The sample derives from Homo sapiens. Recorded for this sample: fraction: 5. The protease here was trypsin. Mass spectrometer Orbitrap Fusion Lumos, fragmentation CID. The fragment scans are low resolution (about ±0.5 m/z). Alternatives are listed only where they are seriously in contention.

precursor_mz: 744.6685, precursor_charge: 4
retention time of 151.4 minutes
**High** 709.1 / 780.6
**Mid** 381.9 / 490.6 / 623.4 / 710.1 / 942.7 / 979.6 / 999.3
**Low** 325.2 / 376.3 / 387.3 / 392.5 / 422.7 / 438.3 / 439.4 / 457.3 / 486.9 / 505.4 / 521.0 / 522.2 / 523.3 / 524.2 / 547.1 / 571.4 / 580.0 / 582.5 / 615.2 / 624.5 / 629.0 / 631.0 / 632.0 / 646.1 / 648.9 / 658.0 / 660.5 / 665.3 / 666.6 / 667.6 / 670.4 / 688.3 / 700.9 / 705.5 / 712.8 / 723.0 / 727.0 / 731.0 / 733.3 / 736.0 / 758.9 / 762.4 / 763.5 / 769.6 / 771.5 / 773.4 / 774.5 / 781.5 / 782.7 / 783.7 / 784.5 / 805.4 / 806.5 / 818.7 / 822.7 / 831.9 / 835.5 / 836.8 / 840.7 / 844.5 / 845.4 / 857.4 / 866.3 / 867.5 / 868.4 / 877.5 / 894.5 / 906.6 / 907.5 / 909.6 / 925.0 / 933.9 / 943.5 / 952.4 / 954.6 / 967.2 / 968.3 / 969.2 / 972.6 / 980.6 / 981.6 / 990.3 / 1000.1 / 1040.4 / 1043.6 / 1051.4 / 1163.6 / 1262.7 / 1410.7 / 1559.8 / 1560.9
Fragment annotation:
y1	376.3
y2	523.3
y3	670.4
y6	979.6
y6(2+)	490.6
y10(2+)	709.1
y11(2+)	758.9
y12(2+)	822.7
y14(2+)	909.6
y15(2+)	967.2
b5	773.4
b6	844.5
b6(2+)	422.7
b7	972.6
b8	1043.6
b8(2+)	522.2
b10(2+)	623.4
b13	1559.8
b13(2+)	780.6
b16(2+)	942.7
b17(2+)	999.3
y2-H2O	505.4
b7-H2O	954.6
b11-H2O(2+)	658.0
y2 M+1	524.2
b5 M+1	774.5
b6 M+1	845.4
y6 M+1	980.6
b13 M+1	1560.9
Possible peptides:
1. [+229.1629]-VTTELAQADSSQVPNLIPVLM[+15.9949]FK[+229.1629] | 0.99
Elemental formula: C128[13C]8H225N29[15N]2O40S
Monoisotopic mass: 2974.6455 Da
Mass error: -0.2 ppm
Matched intensity: 59%
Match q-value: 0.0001
From protein: Focadhesin (FOCAD, Q5VW36)
Residues: 474-496
Observed mass: 2974.645 Da